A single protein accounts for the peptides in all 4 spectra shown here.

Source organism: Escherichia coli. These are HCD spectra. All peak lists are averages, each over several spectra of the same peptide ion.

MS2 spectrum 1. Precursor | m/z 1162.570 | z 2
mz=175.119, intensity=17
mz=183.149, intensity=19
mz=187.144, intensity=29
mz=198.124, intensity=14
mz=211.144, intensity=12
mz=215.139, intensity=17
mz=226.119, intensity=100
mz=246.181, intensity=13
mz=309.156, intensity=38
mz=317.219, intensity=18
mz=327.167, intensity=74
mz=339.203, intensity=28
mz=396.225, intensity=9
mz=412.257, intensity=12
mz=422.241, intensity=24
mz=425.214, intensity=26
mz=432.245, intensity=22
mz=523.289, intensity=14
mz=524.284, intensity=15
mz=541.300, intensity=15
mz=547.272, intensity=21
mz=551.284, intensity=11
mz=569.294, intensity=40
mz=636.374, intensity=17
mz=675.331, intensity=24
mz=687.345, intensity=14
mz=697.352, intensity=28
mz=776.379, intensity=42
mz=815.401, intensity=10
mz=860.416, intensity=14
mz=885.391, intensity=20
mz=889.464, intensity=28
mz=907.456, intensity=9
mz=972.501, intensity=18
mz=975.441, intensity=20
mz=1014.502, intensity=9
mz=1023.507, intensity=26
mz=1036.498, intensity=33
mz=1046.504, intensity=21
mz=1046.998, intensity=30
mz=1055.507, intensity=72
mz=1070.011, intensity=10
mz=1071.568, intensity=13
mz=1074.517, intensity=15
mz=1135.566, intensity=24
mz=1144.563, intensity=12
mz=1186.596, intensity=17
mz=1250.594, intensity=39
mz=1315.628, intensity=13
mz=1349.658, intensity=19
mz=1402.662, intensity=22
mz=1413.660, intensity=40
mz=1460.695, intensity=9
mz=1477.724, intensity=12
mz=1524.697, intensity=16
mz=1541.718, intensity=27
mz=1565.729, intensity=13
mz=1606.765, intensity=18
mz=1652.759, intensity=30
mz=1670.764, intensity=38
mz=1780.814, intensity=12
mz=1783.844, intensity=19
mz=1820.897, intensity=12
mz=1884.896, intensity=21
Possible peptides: {"TLPQTLEQYDVM(ox)LTQDDAVK": 0.99}
Peak labels:
mz=175.119, intensity=17, ann=?
mz=183.149, intensity=19, ann=int(LP-CO)
mz=187.144, intensity=29, ann=a2
mz=198.124, intensity=14, ann=int(PQ-CO)
mz=211.144, intensity=12, ann=int(LP)
mz=215.139, intensity=17, ann=b2
mz=226.119, intensity=100, ann=int(PQ)
mz=246.181, intensity=13, ann=y2
mz=309.156, intensity=38, ann=int(PQT-H2O)
mz=317.219, intensity=18, ann=y3
mz=327.167, intensity=74, ann=int(PQT)
mz=339.203, intensity=28, ann=int(LPQ)
mz=396.225, intensity=9, ann=?
mz=412.257, intensity=12, ann=?
mz=422.241, intensity=24, ann=b4-H2O
mz=425.214, intensity=26, ann=?
mz=432.245, intensity=22, ann=y4
mz=523.289, intensity=14, ann=b5-H2O
mz=524.284, intensity=15, ann=?
mz=541.300, intensity=15, ann=b5
mz=547.272, intensity=21, ann=y5
mz=551.284, intensity=11, ann=?
mz=569.294, intensity=40, ann=int(PQTLE)
mz=636.374, intensity=17, ann=b6-H2O
mz=675.331, intensity=24, ann=y6
mz=687.345, intensity=14, ann=?
mz=697.352, intensity=28, ann=int(PQTLEQ)
mz=776.379, intensity=42, ann=y7
mz=815.401, intensity=10, ann=?
mz=860.416, intensity=14, ann=?
mz=885.391, intensity=20, ann=?
mz=889.464, intensity=28, ann=y8
mz=907.456, intensity=9, ann=?
mz=972.501, intensity=18, ann=y9-CH4SO
mz=975.441, intensity=20, ann=?
mz=1014.502, intensity=9, ann=?
mz=1023.507, intensity=26, ann=y18-CH4SO++
mz=1036.498, intensity=33, ann=y9
mz=1046.504, intensity=21, ann=y18-H2O++
mz=1046.998, intensity=30, ann=y18-NH3++
mz=1055.507, intensity=72, ann=y18++
mz=1070.011, intensity=10, ann=?
mz=1071.568, intensity=13, ann=y10-CH4SO
mz=1074.517, intensity=15, ann=?
mz=1135.566, intensity=24, ann=y10
mz=1144.563, intensity=12, ann=?
mz=1186.596, intensity=17, ann=y11-CH4SO
mz=1250.594, intensity=39, ann=y11
mz=1315.628, intensity=13, ann=?
mz=1349.658, intensity=19, ann=y12-CH4SO
mz=1402.662, intensity=22, ann=?
mz=1413.660, intensity=40, ann=y12
mz=1460.695, intensity=9, ann=?
mz=1477.724, intensity=12, ann=y13-CH4SO
mz=1524.697, intensity=16, ann=y13-NH3
mz=1541.718, intensity=27, ann=y13
mz=1565.729, intensity=13, ann=?
mz=1606.765, intensity=18, ann=y14-CH4SO
mz=1652.759, intensity=30, ann=y14-H2O
mz=1670.764, intensity=38, ann=y14
mz=1780.814, intensity=12, ann=?
mz=1783.844, intensity=19, ann=y15
mz=1820.897, intensity=12, ann=y16-CH4SO
mz=1884.896, intensity=21, ann=y16

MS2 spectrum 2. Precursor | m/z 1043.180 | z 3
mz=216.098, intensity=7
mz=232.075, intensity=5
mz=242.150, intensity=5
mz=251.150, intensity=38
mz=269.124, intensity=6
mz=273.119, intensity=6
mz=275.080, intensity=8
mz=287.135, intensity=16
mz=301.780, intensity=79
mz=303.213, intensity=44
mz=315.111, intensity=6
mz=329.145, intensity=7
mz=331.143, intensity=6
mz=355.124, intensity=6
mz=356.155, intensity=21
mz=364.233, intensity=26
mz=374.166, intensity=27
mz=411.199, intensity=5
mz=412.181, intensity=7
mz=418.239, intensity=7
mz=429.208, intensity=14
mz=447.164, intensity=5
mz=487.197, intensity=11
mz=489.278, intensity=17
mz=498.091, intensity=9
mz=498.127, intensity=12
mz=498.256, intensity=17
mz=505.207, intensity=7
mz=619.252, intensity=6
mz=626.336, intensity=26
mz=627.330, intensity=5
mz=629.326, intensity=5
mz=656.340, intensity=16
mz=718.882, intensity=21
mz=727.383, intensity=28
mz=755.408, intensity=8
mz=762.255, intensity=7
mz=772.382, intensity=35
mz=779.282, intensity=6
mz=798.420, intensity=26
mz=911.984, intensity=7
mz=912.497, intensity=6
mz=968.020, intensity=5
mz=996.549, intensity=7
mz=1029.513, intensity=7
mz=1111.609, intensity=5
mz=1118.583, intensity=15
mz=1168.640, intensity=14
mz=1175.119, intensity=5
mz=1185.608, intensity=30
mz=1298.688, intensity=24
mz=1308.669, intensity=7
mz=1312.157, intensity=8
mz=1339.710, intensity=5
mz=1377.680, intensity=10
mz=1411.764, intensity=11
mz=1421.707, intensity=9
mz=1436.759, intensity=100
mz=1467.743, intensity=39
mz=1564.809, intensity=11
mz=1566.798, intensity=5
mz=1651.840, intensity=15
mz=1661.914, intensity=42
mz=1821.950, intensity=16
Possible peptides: {"TANSMNC(cam)LTEALGLSQPGNGSLLATHADRK": 0.99}
Peak labels:
mz=216.098, intensity=7, ann=int(SQ)
mz=232.075, intensity=5, ann=?
mz=242.150, intensity=5, ann=int(ALG)
mz=251.150, intensity=38, ann=?
mz=269.124, intensity=6, ann=b3-H2O
mz=273.119, intensity=6, ann=int(ANS)
mz=275.080, intensity=8, ann=int(NC(cam))
mz=287.135, intensity=16, ann=b3
mz=301.780, intensity=79, ann=?
mz=303.213, intensity=44, ann=y2
mz=315.111, intensity=6, ann=?
mz=329.145, intensity=7, ann=?
mz=331.143, intensity=6, ann=?
mz=355.124, intensity=6, ann=?
mz=356.155, intensity=21, ann=b4-H2O
mz=364.233, intensity=26, ann=?
mz=374.166, intensity=27, ann=b4
mz=411.199, intensity=5, ann=?
mz=412.181, intensity=7, ann=?
mz=418.239, intensity=7, ann=y3
mz=429.208, intensity=14, ann=?
mz=447.164, intensity=5, ann=int(NSMN)
mz=487.197, intensity=11, ann=b5-H2O
mz=489.278, intensity=17, ann=y4
mz=498.091, intensity=9, ann=?
mz=498.127, intensity=12, ann=?
mz=498.256, intensity=17, ann=?
mz=505.207, intensity=7, ann=b5
mz=619.252, intensity=6, ann=b6
mz=626.336, intensity=26, ann=y5
mz=627.330, intensity=5, ann=y5 13C
mz=629.326, intensity=5, ann=?
mz=656.340, intensity=16, ann=?
mz=718.882, intensity=21, ann=y14++
mz=727.383, intensity=28, ann=y6
mz=755.408, intensity=8, ann=?
mz=762.255, intensity=7, ann=b7-NH3
mz=772.382, intensity=35, ann=?
mz=779.282, intensity=6, ann=b7
mz=798.420, intensity=26, ann=y7
mz=911.984, intensity=7, ann=?
mz=912.497, intensity=6, ann=?
mz=968.020, intensity=5, ann=y19++
mz=996.549, intensity=7, ann=?
mz=1029.513, intensity=7, ann=?
mz=1111.609, intensity=5, ann=y10
mz=1118.583, intensity=15, ann=y22++
mz=1168.640, intensity=14, ann=y11
mz=1175.119, intensity=5, ann=y23++
mz=1185.608, intensity=30, ann=?
mz=1298.688, intensity=24, ann=?
mz=1308.669, intensity=7, ann=?
mz=1312.157, intensity=8, ann=y25++
mz=1339.710, intensity=5, ann=y13
mz=1377.680, intensity=10, ann=y26++
mz=1411.764, intensity=11, ann=?
mz=1421.707, intensity=9, ann=?
mz=1436.759, intensity=100, ann=y14
mz=1467.743, intensity=39, ann=?
mz=1564.809, intensity=11, ann=y15
mz=1566.798, intensity=5, ann=?
mz=1651.840, intensity=15, ann=y16
mz=1661.914, intensity=42, ann=?
mz=1821.950, intensity=16, ann=y18

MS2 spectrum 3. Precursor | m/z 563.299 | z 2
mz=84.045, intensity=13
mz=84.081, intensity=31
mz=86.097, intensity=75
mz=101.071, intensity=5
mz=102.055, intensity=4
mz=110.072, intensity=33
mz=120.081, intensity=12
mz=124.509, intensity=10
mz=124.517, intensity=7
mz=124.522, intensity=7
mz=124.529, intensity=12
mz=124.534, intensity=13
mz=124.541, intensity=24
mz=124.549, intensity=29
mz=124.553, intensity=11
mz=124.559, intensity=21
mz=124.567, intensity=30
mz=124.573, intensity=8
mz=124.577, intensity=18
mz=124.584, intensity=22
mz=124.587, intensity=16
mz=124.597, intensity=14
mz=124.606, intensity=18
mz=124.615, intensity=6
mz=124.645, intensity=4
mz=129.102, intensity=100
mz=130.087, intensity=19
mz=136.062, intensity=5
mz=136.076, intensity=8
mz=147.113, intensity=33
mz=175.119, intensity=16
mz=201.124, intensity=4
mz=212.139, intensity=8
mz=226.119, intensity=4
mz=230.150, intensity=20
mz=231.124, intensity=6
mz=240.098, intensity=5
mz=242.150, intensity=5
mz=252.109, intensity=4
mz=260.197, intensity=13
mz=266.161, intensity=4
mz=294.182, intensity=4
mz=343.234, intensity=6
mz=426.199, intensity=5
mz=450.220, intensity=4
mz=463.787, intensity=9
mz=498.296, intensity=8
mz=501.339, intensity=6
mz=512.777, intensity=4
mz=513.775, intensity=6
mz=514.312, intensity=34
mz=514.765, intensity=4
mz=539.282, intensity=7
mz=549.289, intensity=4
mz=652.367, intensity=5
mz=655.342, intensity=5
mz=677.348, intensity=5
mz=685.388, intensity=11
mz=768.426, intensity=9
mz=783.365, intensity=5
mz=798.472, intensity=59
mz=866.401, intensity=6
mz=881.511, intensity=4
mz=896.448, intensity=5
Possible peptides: {"TKLS(ph)DQIIK": 0.99}
Peak labels:
mz=84.045, intensity=13, ann=Q-NH3 immonium
mz=84.081, intensity=31, ann=K-NH3 immonium
mz=86.097, intensity=75, ann=L/I immonium
mz=101.071, intensity=5, ann=Q immonium
mz=102.055, intensity=4, ann=?
mz=110.072, intensity=33, ann=?
mz=120.081, intensity=12, ann=?
mz=124.509, intensity=10, ann=?
mz=124.517, intensity=7, ann=?
mz=124.522, intensity=7, ann=?
mz=124.529, intensity=12, ann=?
mz=124.534, intensity=13, ann=?
mz=124.541, intensity=24, ann=?
mz=124.549, intensity=29, ann=?
mz=124.553, intensity=11, ann=?
mz=124.559, intensity=21, ann=?
mz=124.567, intensity=30, ann=?
mz=124.573, intensity=8, ann=?
mz=124.577, intensity=18, ann=?
mz=124.584, intensity=22, ann=?
mz=124.587, intensity=16, ann=?
mz=124.597, intensity=14, ann=?
mz=124.606, intensity=18, ann=?
mz=124.615, intensity=6, ann=?
mz=124.645, intensity=4, ann=?
mz=129.102, intensity=100, ann=y1-H2O
mz=130.087, intensity=19, ann=y1-NH3
mz=136.062, intensity=5, ann=?
mz=136.076, intensity=8, ann=?
mz=147.113, intensity=33, ann=y1
mz=175.119, intensity=16, ann=?
mz=201.124, intensity=4, ann=?
mz=212.139, intensity=8, ann=b2-H2O
mz=226.119, intensity=4, ann=?
mz=230.150, intensity=20, ann=b2
mz=231.124, intensity=6, ann=?
mz=240.098, intensity=5, ann=?
mz=242.150, intensity=5, ann=?
mz=252.109, intensity=4, ann=?
mz=260.197, intensity=13, ann=y2
mz=266.161, intensity=4, ann=?
mz=294.182, intensity=4, ann=?
mz=343.234, intensity=6, ann=b3
mz=426.199, intensity=5, ann=?
mz=450.220, intensity=4, ann=?
mz=463.787, intensity=9, ann=y8-H3PO4++
mz=498.296, intensity=8, ann=?
mz=501.339, intensity=6, ann=y4
mz=512.777, intensity=4, ann=y8++
mz=513.775, intensity=6, ann=?
mz=514.312, intensity=34, ann=precursor-H3PO4++
mz=514.765, intensity=4, ann=?
mz=539.282, intensity=7, ann=?
mz=549.289, intensity=4, ann=?
mz=652.367, intensity=5, ann=?
mz=655.342, intensity=5, ann=b6-H3PO4
mz=677.348, intensity=5, ann=?
mz=685.388, intensity=11, ann=y6-H3PO4
mz=768.426, intensity=9, ann=b7-H3PO4
mz=783.365, intensity=5, ann=y6
mz=798.472, intensity=59, ann=y7-H3PO4
mz=866.401, intensity=6, ann=b7
mz=881.511, intensity=4, ann=b8-H3PO4
mz=896.448, intensity=5, ann=y7

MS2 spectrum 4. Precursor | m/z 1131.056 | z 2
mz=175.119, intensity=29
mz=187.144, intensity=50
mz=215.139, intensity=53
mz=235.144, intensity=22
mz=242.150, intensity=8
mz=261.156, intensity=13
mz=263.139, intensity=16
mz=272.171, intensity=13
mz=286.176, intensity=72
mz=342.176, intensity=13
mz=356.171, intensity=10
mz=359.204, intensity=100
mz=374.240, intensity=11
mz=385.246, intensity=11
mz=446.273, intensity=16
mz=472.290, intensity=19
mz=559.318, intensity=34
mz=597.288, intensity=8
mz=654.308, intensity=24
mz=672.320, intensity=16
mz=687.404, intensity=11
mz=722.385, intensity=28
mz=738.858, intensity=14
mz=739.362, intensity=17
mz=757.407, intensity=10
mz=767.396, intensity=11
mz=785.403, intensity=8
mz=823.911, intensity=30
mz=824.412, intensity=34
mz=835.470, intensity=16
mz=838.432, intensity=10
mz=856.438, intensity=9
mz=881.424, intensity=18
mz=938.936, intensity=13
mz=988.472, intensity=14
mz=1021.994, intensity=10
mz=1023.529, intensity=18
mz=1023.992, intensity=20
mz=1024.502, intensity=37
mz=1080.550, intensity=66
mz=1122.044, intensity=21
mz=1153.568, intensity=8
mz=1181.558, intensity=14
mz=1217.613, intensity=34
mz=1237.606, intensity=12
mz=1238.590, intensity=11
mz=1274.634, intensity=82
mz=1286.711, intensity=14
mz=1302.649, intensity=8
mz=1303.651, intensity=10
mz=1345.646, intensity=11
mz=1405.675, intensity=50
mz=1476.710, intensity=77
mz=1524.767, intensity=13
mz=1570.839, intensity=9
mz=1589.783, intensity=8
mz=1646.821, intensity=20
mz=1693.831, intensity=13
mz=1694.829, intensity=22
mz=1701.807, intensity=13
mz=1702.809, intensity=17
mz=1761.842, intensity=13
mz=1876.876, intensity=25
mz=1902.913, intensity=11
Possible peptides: {"TIAVDDGIAMGHGGMLYSLPSR": 0.99}
Peak labels:
mz=175.119, intensity=29, ann=y1
mz=187.144, intensity=50, ann=a2
mz=215.139, intensity=53, ann=b2
mz=235.144, intensity=22, ann=?
mz=242.150, intensity=8, ann=int(GIA)
mz=261.156, intensity=13, ann=?
mz=263.139, intensity=16, ann=?
mz=272.171, intensity=13, ann=?
mz=286.176, intensity=72, ann=b3
mz=342.176, intensity=13, ann=y3-NH3
mz=356.171, intensity=10, ann=?
mz=359.204, intensity=100, ann=y3
mz=374.240, intensity=11, ann=?
mz=385.246, intensity=11, ann=b4
mz=446.273, intensity=16, ann=?
mz=472.290, intensity=19, ann=y4
mz=559.318, intensity=34, ann=y5
mz=597.288, intensity=8, ann=b6-H2O
mz=654.308, intensity=24, ann=b7-H2O
mz=672.320, intensity=16, ann=b7
mz=687.404, intensity=11, ann=?
mz=722.385, intensity=28, ann=y6
mz=738.858, intensity=14, ann=y14++
mz=739.362, intensity=17, ann=y14++ 13C
mz=757.407, intensity=10, ann=a8
mz=767.396, intensity=11, ann=b8-H2O
mz=785.403, intensity=8, ann=b8
mz=823.911, intensity=30, ann=y16++
mz=824.412, intensity=34, ann=y16++ 13C
mz=835.470, intensity=16, ann=y7
mz=838.432, intensity=10, ann=b9-H2O
mz=856.438, intensity=9, ann=b9
mz=881.424, intensity=18, ann=y17++
mz=938.936, intensity=13, ann=y18++
mz=988.472, intensity=14, ann=y19++
mz=1021.994, intensity=10, ann=?
mz=1023.529, intensity=18, ann=y9
mz=1023.992, intensity=20, ann=y20++
mz=1024.502, intensity=37, ann=y20++ 13C
mz=1080.550, intensity=66, ann=y10
mz=1122.044, intensity=21, ann=precursor-H2O++
mz=1153.568, intensity=8, ann=a12
mz=1181.558, intensity=14, ann=b12
mz=1217.613, intensity=34, ann=y11
mz=1237.606, intensity=12, ann=?
mz=1238.590, intensity=11, ann=b13
mz=1274.634, intensity=82, ann=y12
mz=1286.711, intensity=14, ann=?
mz=1302.649, intensity=8, ann=?
mz=1303.651, intensity=10, ann=?
mz=1345.646, intensity=11, ann=?
mz=1405.675, intensity=50, ann=y13
mz=1476.710, intensity=77, ann=y14
mz=1524.767, intensity=13, ann=?
mz=1570.839, intensity=9, ann=?
mz=1589.783, intensity=8, ann=y15
mz=1646.821, intensity=20, ann=y16
mz=1693.831, intensity=13, ann=?
mz=1694.829, intensity=22, ann=?
mz=1701.807, intensity=13, ann=?
mz=1702.809, intensity=17, ann=b17
mz=1761.842, intensity=13, ann=y17
mz=1876.876, intensity=25, ann=y18
mz=1902.913, intensity=11, ann=b19

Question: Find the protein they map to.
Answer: Dihydroxy-acid dehydratase (ilvD, P05791).

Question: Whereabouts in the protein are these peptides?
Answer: TIAVDDGIAMGHGGMLYSLPSR (76-97), TKLSDQIIK (153-161), TANSMNCLTEALGLSQPGNGSLLATHADRK (200-229), TLPQTLEQYDVMLTQDDAVK (356-375).

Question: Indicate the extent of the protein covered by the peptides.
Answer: 81/616 residues (13%).